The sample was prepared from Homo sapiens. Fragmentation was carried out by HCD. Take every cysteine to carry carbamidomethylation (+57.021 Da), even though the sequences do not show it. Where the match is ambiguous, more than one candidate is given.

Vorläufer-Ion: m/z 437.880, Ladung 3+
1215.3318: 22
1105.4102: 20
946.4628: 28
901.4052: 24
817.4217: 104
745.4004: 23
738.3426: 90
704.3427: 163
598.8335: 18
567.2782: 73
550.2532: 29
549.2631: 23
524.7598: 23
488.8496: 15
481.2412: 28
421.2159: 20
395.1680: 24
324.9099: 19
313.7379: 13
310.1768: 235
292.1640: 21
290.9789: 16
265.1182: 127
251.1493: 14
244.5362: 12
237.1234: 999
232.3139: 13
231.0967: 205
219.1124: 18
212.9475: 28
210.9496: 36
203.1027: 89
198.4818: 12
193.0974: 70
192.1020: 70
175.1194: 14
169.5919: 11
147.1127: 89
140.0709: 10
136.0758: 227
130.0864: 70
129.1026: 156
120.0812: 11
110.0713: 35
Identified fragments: [(110.0713, "imm. H"), (129.1026, "y1-H2O"), (130.0864, "y1-NH3"), (136.0758, "imm. Y"), (147.1127, "y1"), (203.1027, "int(TE-CO)"), (231.0967, "int(TE)"), (237.1234, "a2"), (251.1493, "int(IH)"), (265.1182, "b2"), (292.1640, "y2-H2O"), (310.1768, "y2"), (395.1680, "int(HQE)"), (481.2412, "int(TEIH)"), (549.2631, "y4-H2O"), (550.2532, "y4-NH3"), (567.2782, "y4"), (704.3427, "y5"), (817.4217, "y6"), (946.4628, "y7")]
Putative peptide: TYTEIHQEYK (0.99)
Formula: C59H86N14O20; Share of listed intensity explained: 82%; Cleavages seen: 7 of 9; From protein: Cilia- and flagella-associated protein 36 (CFAP36, Q96G28); Protein's organism: Homo sapiens; Measured neutral mass: 1310.618 Da